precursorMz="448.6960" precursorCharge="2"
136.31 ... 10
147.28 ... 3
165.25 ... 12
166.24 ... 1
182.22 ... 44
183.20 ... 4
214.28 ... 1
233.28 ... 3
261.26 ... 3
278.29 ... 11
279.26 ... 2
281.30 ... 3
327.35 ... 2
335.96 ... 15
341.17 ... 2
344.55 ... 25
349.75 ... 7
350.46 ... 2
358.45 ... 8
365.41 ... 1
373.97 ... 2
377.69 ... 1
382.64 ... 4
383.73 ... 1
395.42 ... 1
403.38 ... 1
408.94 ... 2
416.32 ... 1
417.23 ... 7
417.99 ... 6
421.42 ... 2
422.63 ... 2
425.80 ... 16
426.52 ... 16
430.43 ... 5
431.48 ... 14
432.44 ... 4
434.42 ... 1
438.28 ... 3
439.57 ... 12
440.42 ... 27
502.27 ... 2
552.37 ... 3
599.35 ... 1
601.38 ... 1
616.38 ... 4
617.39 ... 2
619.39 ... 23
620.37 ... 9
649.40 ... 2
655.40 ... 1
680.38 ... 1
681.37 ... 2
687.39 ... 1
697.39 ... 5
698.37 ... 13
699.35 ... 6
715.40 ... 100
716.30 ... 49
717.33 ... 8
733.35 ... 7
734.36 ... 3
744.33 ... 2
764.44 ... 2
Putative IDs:
1. YNSHNVY	0.99
Modifications: none
Intensity explained: 57%
Organism: Aequorea victoria
Peaks accounted for: {"715.40": "b6", "716.30": "b6 13C", "182.22": "y1", "619.39": "y5", "698.37": "b6-NH3", "439.57": "p-H2O^2", "278.29": "b2", "620.37": "y5 13C", "358.45": "b6^2 or y6-H2O^2", "733.35": "y6", "699.35": "b6-NH3 13C", "697.39": "b6-H2O", "616.38": "b5", "261.26": "b2-NH3", "734.36": "y6 13C", "281.30": "y2", "502.27": "b4", "617.39": "b5 13C"}

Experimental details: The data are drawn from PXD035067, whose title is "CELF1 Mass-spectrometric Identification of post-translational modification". The sample was obtained from Homo sapiens. The digest was prepared with chymotrypsin. Fragmentation by CID; spectra measured on Orbitrap Fusion Lumos. Expect fragment mass errors of up to 0.5 m/z.